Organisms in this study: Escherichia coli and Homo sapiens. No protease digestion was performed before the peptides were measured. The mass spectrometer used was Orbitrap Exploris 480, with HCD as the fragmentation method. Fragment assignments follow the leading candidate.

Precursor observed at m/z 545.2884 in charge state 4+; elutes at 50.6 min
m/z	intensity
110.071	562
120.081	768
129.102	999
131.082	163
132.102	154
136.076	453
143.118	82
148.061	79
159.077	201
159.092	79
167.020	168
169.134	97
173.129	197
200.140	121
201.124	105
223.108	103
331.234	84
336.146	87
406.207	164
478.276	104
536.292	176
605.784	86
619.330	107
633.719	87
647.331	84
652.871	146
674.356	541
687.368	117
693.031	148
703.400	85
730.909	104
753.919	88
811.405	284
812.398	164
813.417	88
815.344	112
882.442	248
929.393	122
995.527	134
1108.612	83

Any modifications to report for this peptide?
Modifications to report: none.

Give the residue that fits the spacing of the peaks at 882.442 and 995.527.
They sit 113.085 apart, and that matches leucine or isoleucine (L/I) (residue mass 113.084).

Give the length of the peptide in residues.
20 residues long.

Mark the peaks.
y1 +L	132.102
y7	811.405
y7 2+	406.207
y8 +A	882.442
y9 +L	995.527
y10 +L	1108.612
y12 2+ +PV	652.871
y13 2+ +T	703.400
y14 2+ +T	753.919
y19 3+	693.031
b2 +TG	159.077
a2	131.082
imm. H	110.071
imm. F	120.081

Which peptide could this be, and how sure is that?
TGFQTHTTPVLLAHGERAEL
P(correct): 0.99

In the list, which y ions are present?
y1, y7, y8, y9, y10, y12, y13, y14 and y19.

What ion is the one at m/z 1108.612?
m/z 1108.612 is labelled y10, which refers to the last 10 residues (LLAHGERAEL), charge 1+.

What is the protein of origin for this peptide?
26S proteasome non-ATPase regulatory subunit 2 (PSMD2, Q13200, Homo sapiens), residues 863 to 882.

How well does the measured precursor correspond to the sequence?
The calculated m/z equals 545.2880; accordingly, the error equals +0.7 ppm.